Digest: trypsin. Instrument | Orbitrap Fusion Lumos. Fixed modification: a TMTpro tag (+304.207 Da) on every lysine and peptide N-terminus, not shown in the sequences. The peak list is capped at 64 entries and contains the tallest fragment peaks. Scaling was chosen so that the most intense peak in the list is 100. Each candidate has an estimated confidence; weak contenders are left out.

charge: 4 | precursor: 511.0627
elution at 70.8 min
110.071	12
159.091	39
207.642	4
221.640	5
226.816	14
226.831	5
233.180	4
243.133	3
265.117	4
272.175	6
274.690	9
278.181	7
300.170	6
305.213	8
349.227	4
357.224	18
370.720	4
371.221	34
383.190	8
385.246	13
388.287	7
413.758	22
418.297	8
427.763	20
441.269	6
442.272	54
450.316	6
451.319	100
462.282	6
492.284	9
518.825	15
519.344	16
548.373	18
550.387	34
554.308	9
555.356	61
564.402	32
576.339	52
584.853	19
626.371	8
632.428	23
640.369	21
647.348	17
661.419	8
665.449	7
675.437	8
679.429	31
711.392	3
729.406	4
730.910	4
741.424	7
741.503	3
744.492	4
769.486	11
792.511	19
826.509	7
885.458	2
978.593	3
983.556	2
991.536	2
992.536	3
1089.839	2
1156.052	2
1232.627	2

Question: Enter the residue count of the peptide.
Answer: It has 13 residues.

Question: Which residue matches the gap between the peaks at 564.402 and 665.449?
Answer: Gap: 101.047 | Match: threonine (T) | Residue mass: 101.048

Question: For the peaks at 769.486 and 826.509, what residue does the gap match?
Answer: The difference is 57.023, which corresponds to glycine (G), residue mass 57.021.

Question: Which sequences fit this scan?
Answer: ITLHGPLDQPTLK (prob. 0.99)

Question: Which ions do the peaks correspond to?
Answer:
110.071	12 [imm. H]
159.091	39 [n/a]
207.642	4 [n/a]
221.640	5 [n/a]
226.816	14 [n/a]
226.831	5 [n/a]
233.180	4 [n/a]
243.133	3 [n/a]
265.117	4 [n/a]
272.175	6 [n/a]
274.690	9 [n/a]
278.181	7 [n/a]
300.170	6 [n/a]
305.213	8 [cleaved tag]
349.227	4 [n/a]
357.224	18 [n/a]
370.720	4 [n/a]
371.221	34 [n/a]
383.190	8 [int GPLD]
385.246	13 [b4 2+]
388.287	7 [n/a]
413.758	22 [b5 2+]
418.297	8 [b1]
427.763	20 [n/a]
441.269	6 [n/a]
442.272	54 [n/a]
450.316	6 [n/a]
451.319	100 [y1]
462.282	6 [b6 2+]
492.284	9 [n/a]
518.825	15 [b7 2+]
519.344	16 [b2]
548.373	18 [n/a]
550.387	34 [n/a]
554.308	9 [n/a]
555.356	61 [n/a]
564.402	32 [y2]
576.339	52 [b8 2+]
584.853	19 [n/a]
626.371	8 [n/a]
632.428	23 [b3]
640.369	21 [b9 2+]
647.348	17 [n/a]
661.419	8 [n/a]
665.449	7 [y3]
675.437	8 [n/a]
679.429	31 [n/a]
711.392	3 [n/a]
729.406	4 [n/a]
730.910	4 [b11-NH3 2+]
741.424	7 [n/a]
741.503	3 [n/a]
744.492	4 [y4-H2O]
769.486	11 [b4]
792.511	19 [n/a]
826.509	7 [b5]
885.458	2 [n/a]
978.593	3 [n/a]
983.556	2 [n/a]
991.536	2 [n/a]
992.536	3 [n/a]
1089.839	2 [n/a]
1156.052	2 [n/a]
1232.627	2 [n/a]
Apparently also in the isolation window: HLWLEVK (3+), giving y2 = 550.387 | b2 = 555.356 | y3 = 679.429 | y4 = 792.511 | y5 = 978.593 | b5 = 983.556